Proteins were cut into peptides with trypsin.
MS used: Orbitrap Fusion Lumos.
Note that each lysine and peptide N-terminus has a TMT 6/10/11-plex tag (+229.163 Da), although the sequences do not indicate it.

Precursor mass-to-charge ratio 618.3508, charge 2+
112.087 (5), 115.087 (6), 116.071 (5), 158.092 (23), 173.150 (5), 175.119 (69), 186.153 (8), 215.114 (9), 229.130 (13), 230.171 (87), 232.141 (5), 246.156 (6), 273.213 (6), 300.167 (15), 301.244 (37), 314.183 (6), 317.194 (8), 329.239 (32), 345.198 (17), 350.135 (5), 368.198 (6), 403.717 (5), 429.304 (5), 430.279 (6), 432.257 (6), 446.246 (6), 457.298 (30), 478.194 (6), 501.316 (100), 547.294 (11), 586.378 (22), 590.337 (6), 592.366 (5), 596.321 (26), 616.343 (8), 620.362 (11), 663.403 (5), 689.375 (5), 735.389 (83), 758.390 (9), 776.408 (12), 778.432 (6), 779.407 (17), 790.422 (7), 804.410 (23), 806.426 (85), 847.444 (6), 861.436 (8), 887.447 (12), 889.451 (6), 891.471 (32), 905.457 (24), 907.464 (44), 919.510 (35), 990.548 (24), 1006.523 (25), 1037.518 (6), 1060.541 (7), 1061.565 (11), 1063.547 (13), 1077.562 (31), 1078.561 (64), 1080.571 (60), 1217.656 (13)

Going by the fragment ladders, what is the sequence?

The precursor has m/z 618.3508 and charge 2+, which gives a neutral mass of 1234.687 Da.

The y series goes from the C-terminus, and its starting value is water plus a proton (19.018):
y1 175.119: +156.101 = R
y2 246.156: +71.037 = A
y3 317.194: +71.038 = A
y4 430.279: +113.085 = L/I
y5 501.316: +71.037 = A
y6 616.343: +115.027 = D
y7 779.407: +163.064 = Y
y8 907.464: +128.057 = Q
The whole peptide (MH+) lies 328.23 above the last y ion, matching V with the terminal +229.16

b fragments, read from the N-terminus, starting with one proton (1.007):
b1 329.239: +328.232 = V with the terminal +229.16
b2 457.298: +128.059 = Q
b3 620.362: +163.064 = Y
b4 735.389: +115.027 = D
b5 806.426: +71.037 = A
b6 919.510: +113.084 = L/I
b7 990.548: +71.038 = A
How far from the last b ion to MH+ minus water? 227.14 = a gap that could be A + R, or L/I + N, or Q + V

VQYDAIAAR is the matched peptide, and its calculated mass is 1234.687 Da. Note that the steps do not separate L from I.

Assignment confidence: 99%
Ion assignments:
175.12,y1
246.16,y2
317.19,y3
430.28,y4
501.32,y5
616.34,y6
779.41,y7
907.46,y8
329.24,b1
457.30,b2
620.36,b3
735.39,b4
806.43,b5
919.51,b6
990.55,b7
158.09,y1-NH3
229.13,y2-NH3
300.17,y3-NH3
889.45,y8-H2O
301.24,a1
429.30,a2
592.37,a3
778.43,a5
350.14,int. YDA
478.19,int. QYDA
112.09,imm(R-NH3)
230.17,tag ion